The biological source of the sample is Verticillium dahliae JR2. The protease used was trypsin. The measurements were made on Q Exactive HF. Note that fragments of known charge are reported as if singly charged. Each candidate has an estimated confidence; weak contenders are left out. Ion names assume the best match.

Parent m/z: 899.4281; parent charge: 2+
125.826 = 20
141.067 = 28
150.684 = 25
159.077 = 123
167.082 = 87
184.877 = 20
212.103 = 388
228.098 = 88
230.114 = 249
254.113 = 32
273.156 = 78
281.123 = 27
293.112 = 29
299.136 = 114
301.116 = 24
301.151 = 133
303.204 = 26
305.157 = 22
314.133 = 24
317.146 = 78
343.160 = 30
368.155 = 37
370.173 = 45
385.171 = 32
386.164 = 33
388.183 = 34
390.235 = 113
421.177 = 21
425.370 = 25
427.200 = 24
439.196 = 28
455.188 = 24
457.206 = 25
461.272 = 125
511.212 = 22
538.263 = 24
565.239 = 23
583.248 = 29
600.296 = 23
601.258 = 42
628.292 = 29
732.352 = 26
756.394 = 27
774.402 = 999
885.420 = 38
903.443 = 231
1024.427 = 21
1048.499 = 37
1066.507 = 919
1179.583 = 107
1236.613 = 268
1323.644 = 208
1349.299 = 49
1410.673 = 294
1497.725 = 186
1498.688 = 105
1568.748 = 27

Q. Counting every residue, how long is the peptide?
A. The peptide has 19 residues.

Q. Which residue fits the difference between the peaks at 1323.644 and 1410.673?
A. That is a gap of 87.029, so it matches serine (S) (residue mass 87.032).

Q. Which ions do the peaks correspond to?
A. 303.20 is y3 +GVK, 390.24 is y4 +S, 461.27 is y5 +A, 774.40 is y8 +PSE, 903.44 is y9 +E, 1066.51 is y10 +Y, 1179.58 is y11 +I, 1236.61 is y12 +G, 1323.64 is y13 +S, 1410.67 is y14 +S, 1568.75 is y16 +AS, 159.08 is b2 +AS, 230.11 is b3 +A, 301.15 is b4 +A, 388.18 is b5 +S, 732.35 is b9, 756.39 is y8-H2O, 1048.50 is y10-H2O, 141.07 is b2-H2O, 212.10 is b3-H2O, 370.17 is b5-H2O, 457.21 is b6-H2O, 601.26 is b8-H2O, 273.16 is a4, 293.11 is int(YE), 314.13 is int(EPS), 317.15 is int(SAAS), 385.17 is int(PSEA)

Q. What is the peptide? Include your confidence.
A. ASAASSSGIYEPSEASGVK (99%)

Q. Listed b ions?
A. b2, b3, b4, b5 and b9.